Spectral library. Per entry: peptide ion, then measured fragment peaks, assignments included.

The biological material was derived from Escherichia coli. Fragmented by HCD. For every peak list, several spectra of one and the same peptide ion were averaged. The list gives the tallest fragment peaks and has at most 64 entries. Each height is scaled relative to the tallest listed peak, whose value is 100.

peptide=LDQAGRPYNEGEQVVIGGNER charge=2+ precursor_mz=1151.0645
175.119:8% y1
188.091:1%
262.150:2%
357.176:1% b3
475.226:1% y4
515.221:2% y5-NH3
532.248:3% y5
590.308:6%
621.343:2%
628.305:1% y6-NH3
641.336:5% b6
645.331:2% y6
744.398:2% y7
772.872:1%
782.933:8%
820.431:3%
826.413:2%
939.994:23%
950.033:3%
971.527:3% y9
1016.484:2%
1028.005:2% y19-H2O(2+)
1028.498:7% y19-NH3(2+)
1037.011:37% y19(2+)
1122.543:1%
1129.551:2%
1130.545:3%
1134.541:1%
1142.061:4% precursor-H2O(2+)
1142.555:13% precursor-NH3(2+)
1144.539:4% b10
1147.552:6%
1157.590:5% y11
1286.635:2% y12
1320.660:2%
1330.607:3% b12
1343.641:1%
1344.627:2%
1361.649:100%
1544.736:2%
1553.777:1%
1557.729:1% b14
1656.800:2% b15
1660.795:8% y15
1769.879:2% b16
2127.013:3% b20
Confidence: confident

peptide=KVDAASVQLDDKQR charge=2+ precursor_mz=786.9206
120.081:14%
129.102:100%
136.076:8%
147.113:22%
155.118:11%
175.119:37% y1
183.149:12%
191.085:8%
200.176:8% a2
219.080:19%
228.171:9% b2
240.135:10% int(ASV-H2O)
242.150:8% int(QL)
258.145:13% int(ASV)
276.155:17%
297.192:8%
303.177:8% y2
303.214:16%
314.172:15%
315.202:98% a3
325.187:7% b3-H2O
333.177:34%
343.198:19% b3
344.145:14% int(LDD)
366.148:9%
367.152:10%
375.224:14%
386.241:10% a4
413.240:19%
414.237:10% b4
420.209:41%
431.272:45% y3
457.278:14% a5
472.203:8% int(QLDD)
474.289:8%
485.272:16% b5
512.309:9%
546.301:29% y4
556.345:18%
567.278:18%
568.280:40%
569.276:9%
572.303:8% b6
615.825:8% y11(2+)
640.250:9%
661.327:16% y5
671.373:14% b7
673.339:29% y12(2+)
722.874:12% y13(2+)
768.333:17%
774.411:20% y6
777.401:7%
777.919:24% precursor-H2O(2+)
778.414:32% precursor-NH3(2+)
885.447:10% y7-NH3
902.471:38% y7
908.469:27%
1001.539:24% y8
1088.570:54% y9
1142.570:10% b11
1159.607:31% y10
1230.644:25% y11
1345.672:43% y12
1444.736:12% y13
Confidence: confident

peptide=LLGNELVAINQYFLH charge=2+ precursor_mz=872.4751
101.071:9% Q immonium
110.071:45% H immonium
120.081:24% F immonium
129.102:14%
136.076:19% Y immonium
147.113:11%
155.045:9%
156.077:100% y1
157.134:9% int(AI-CO)
172.072:29% int(GN)
175.119:15%
183.113:7%
185.129:13% int(AI)
185.165:21% int(LV-CO)
199.181:86% a2
213.160:13% int(LV)
215.139:10% int(EL-CO)
226.082:11% int(NE-H2O)
227.176:40% b2
228.134:11% int(IN)
243.109:38% int(NQ)
243.134:13% int(EL)
244.093:23% int(NE)
267.244:9%
269.161:39% y2
284.088:18%
285.156:19% int(LGN)
292.130:9% int(QY)
299.172:9% int(AIN)
301.114:51% int(GNE)
339.167:8% int(NEL-H2O)
351.167:9%
353.219:15%
356.192:13% int(INQ)
357.177:17% int(NEL)
369.177:28%
381.214:10% b4-NH3
386.204:10%
389.145:9%
397.171:33%
398.241:10% b4
406.172:30% int(NQY)
416.229:33% y3
427.230:14% int(AINQ)
439.199:8% int(QYF)
482.261:33%
496.241:9%
499.289:12%
509.272:9% b5-H2O
510.256:28% b5-NH3
513.268:8%
553.239:14% int(NQYF)
579.293:23% y4
581.330:8%
590.294:13%
595.346:14%
623.342:9% b6-NH3
689.356:7%
690.330:8% y5-NH3
737.364:10%
821.394:29% y6
934.480:20% y7
1005.516:45% y8
1104.588:28% y9
Confidence: confident